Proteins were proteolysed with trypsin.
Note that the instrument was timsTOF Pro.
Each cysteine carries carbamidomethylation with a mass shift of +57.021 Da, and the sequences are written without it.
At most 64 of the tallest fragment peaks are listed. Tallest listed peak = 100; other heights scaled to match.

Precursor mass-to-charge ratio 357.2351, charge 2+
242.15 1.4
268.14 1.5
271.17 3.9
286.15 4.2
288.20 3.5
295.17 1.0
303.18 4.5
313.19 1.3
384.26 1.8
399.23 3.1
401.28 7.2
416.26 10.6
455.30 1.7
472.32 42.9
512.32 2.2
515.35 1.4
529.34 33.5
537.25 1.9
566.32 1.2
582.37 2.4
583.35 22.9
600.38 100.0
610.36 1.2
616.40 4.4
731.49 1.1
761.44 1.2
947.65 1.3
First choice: LAGALLR 99%
Mods: none
Chemical formula: C32H60N10O8
Calculated mass: 712.4596 Da
Error: -5.5 ppm
Cleavages seen: 5 of 6
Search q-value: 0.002
Precursor neutral mass: 712.456 Da
Peak annotations: 288.20 = y(2), 401.28 = y(3), 472.32 = y(4), 529.34 = y(5), 600.38 = y(6), 242.15 = b(3), 271.17 = y(2)-NH3, 384.26 = y(3)-NH3, 455.30 = y(4)-NH3, 512.32 = y(5)-NH3, 583.35 = y(6)-NH3, 295.17 = b(4)-H2O